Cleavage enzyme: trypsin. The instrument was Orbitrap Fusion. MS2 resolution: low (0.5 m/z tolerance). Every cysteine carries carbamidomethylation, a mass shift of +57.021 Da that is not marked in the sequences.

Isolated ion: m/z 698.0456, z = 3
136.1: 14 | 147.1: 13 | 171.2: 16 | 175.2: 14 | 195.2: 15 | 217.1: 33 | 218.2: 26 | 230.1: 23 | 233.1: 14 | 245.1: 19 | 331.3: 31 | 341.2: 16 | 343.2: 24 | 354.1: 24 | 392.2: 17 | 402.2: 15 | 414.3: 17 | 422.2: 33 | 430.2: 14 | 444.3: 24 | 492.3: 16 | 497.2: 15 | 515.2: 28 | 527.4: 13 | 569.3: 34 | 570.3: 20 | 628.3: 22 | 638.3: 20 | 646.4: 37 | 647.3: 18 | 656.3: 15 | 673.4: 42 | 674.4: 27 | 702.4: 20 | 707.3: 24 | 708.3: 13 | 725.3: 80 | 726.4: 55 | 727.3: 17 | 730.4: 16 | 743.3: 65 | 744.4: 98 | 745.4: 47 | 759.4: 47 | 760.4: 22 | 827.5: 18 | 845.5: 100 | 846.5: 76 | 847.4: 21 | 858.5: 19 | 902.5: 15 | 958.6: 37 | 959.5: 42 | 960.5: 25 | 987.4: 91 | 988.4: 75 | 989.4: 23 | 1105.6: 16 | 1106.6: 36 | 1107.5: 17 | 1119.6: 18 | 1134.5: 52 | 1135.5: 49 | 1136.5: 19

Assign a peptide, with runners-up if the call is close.
HGINFSSPFFITATQILAK (0.99)

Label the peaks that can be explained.
147.1,y1
195.2,b2
331.3,y3
422.2,b4
444.3,y4
569.3,b5
628.3,a6
638.3,b6-H2O
656.3,b6
673.4,y6
725.3,b7-H2O
743.3,b7
744.4,y7
745.4,y7 13C
845.5,y8
958.6,y9
987.4,b9
1105.6,y10
1134.5,b10